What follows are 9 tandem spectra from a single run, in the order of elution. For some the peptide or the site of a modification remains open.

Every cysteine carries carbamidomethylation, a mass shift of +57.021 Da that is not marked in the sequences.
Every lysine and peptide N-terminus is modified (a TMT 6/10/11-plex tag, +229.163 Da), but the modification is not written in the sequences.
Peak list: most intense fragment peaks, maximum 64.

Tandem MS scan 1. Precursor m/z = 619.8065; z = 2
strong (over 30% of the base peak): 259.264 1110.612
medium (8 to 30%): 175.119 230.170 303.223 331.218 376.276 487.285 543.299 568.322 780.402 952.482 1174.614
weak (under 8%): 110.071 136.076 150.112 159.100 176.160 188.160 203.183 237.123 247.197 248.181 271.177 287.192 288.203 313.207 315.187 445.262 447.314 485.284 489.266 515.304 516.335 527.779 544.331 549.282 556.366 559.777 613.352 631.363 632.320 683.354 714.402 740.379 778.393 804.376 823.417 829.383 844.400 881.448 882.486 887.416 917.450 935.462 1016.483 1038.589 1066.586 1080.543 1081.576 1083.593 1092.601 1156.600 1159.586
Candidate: TPDM[Oxidation]GGM[Oxidation]IR (85%)
Elemental formula: C47[13C]4H88N13[15N]O17S2
Bonds covered: 6 of 8
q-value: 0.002
Species: Bacillus subtilis
Measured neutral mass: 1237.598 Da
Annotated peaks:
175.119  y1
230.170  whole tag
271.177  y2-NH3
288.203  y2
303.223  a1
331.218  b1
485.284  y5-CH4SO
515.304  a3
543.299  b3
549.282  y5
632.320  y6-CH4SO
683.354  b5-CH4SO
740.379  b6-CH4SO
804.376  b6
844.400  y8-CH4SO
887.416  b7-CH4SO

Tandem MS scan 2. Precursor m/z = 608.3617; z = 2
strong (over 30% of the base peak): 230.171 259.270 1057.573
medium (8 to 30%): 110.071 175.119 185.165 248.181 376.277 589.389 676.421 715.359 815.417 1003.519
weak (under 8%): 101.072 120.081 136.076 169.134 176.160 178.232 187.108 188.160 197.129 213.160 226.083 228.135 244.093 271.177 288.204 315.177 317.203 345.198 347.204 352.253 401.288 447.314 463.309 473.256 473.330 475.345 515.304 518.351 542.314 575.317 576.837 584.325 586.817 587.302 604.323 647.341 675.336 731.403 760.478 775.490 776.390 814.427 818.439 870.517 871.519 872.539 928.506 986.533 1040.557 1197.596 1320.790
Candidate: DQNQVILR picked at isotope +1 (90%)
Elemental formula: C49[13C]4H92N15[15N]O16
Bonds covered: 7 of 7
Measured neutral mass: 1214.709 Da (M+1 peak)
Annotated peaks:
101.072  Q immonium
175.119  y1
230.171  whole tag
271.177  y2-NH3
288.204  y2
317.203  a1
345.198  b1
401.288  y3
473.256  b2
587.302  b3
715.359  b4
814.427  b5
870.517  y7
871.519  y7 isotope

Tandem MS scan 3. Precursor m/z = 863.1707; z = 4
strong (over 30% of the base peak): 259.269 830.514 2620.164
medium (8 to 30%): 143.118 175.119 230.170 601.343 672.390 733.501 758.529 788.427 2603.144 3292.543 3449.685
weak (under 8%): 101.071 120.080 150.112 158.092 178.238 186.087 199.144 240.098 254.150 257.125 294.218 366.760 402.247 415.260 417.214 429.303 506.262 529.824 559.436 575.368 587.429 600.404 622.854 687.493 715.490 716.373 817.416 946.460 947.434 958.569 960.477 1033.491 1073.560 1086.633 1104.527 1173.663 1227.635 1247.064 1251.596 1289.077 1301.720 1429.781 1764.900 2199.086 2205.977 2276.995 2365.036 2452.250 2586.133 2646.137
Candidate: KQNQQS[Phospho]AAGQGQFGTEFASETDAQQVR (50%); or KQNQQSAAGQGQFGT[Phospho]EFASETDAQQVR (50%)
Same sequence; the site is what is uncertain.
Species: Bacillus subtilis
Measured neutral mass: 3448.654 Da
Annotated peaks (first sequence):
101.071  Q immonium
120.080  F immonium
158.092  y1-NH3
175.119  y1
230.170  whole tag
257.125  AGQ internal
294.218  b1^2+
402.247  y3
559.436  a1
587.429  b1
601.343  y5
687.493  a2
715.490  b2
716.373  y6
817.416  y7
946.460  y8
1033.491  y9
1104.527  y10
1251.596  y11
1764.900  b12
2199.086  b16
2365.036  y22
2603.144  y24-H2O

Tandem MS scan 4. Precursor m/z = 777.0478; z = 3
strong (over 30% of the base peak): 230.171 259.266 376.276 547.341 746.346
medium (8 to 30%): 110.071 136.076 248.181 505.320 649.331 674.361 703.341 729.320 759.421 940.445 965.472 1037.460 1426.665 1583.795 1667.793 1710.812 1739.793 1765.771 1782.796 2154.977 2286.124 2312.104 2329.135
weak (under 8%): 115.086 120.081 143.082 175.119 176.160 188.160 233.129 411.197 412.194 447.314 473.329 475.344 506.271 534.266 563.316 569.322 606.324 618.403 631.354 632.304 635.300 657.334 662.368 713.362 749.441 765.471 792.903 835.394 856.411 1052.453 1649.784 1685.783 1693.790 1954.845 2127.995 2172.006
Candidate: no reliable match
Measured neutral mass: 2328.122 Da

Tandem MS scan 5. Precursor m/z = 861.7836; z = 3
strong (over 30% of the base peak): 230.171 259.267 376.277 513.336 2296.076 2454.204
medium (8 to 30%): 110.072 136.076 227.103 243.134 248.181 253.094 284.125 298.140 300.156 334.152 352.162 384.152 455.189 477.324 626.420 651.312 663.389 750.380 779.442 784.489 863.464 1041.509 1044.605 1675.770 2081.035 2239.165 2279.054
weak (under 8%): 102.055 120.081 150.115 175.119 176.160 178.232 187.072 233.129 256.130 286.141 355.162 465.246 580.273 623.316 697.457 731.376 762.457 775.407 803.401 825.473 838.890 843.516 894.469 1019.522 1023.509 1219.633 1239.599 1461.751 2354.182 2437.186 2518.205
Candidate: unassigned
Measured neutral mass: 2582.329 Da

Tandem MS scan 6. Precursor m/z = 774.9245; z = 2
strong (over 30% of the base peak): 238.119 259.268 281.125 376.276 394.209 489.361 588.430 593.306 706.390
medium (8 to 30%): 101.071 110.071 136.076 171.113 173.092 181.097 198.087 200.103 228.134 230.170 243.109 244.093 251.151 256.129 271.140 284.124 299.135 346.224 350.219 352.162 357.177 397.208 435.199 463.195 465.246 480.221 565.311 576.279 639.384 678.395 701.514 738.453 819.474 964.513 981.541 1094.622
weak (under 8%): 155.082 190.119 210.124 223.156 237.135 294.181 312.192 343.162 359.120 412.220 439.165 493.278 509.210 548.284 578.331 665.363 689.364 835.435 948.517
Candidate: no reliable match
Measured neutral mass: 1547.834 Da

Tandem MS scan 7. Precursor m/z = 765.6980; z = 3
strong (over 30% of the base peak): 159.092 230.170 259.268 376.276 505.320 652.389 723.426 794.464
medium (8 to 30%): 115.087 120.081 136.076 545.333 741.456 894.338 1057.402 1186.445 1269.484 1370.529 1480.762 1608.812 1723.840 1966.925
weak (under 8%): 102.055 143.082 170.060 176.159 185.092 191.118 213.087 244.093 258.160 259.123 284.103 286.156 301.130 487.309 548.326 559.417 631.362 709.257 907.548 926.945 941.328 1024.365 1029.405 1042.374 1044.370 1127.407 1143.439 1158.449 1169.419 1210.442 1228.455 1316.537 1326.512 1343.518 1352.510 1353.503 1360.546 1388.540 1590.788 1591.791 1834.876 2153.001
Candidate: no confident match
Measured neutral mass: 2294.072 Da

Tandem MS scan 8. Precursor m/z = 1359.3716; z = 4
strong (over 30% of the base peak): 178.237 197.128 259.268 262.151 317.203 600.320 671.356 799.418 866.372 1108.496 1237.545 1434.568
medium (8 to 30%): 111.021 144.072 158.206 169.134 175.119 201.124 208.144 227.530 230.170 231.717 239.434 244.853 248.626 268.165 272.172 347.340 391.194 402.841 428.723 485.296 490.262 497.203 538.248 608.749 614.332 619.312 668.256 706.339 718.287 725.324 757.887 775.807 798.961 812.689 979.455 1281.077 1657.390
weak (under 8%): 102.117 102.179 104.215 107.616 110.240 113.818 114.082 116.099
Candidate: not identified
Measured neutral mass: 5433.457 Da

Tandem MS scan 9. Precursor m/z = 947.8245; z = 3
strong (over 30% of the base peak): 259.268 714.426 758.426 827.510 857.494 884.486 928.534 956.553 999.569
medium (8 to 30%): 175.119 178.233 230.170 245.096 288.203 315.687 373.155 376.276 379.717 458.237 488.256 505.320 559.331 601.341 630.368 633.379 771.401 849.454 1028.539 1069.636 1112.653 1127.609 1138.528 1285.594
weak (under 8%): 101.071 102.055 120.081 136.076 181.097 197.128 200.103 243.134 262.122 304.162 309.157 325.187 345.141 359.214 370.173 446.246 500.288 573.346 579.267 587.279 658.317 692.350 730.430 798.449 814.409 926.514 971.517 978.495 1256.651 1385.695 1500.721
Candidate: no peptide assigned
Measured neutral mass: 2840.452 Da
Seems to contain ions of: EEILLEIPM[Oxidation]QIFCESEQEK/3 at m/z 947.15, with y1 376.276, b2 488.256, y2 505.320, b3 601.341, y3 633.379, b4 714.426, b5 827.510, y5 849.454, b6 956.553, y6 978.495, b7 1069.636, y7 1138.528, y8 1285.594

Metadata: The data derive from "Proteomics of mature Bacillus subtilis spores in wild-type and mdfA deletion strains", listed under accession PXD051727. Taxonomy: Bacillus subtilis PY79. Sample conditions: strain: PY79; material: mature spores; extract: high pH reversed-phase peptide fraction; fraction: 2. Proteins were subjected to digestion with trypsin. For these measurements the instrument was Orbitrap Fusion.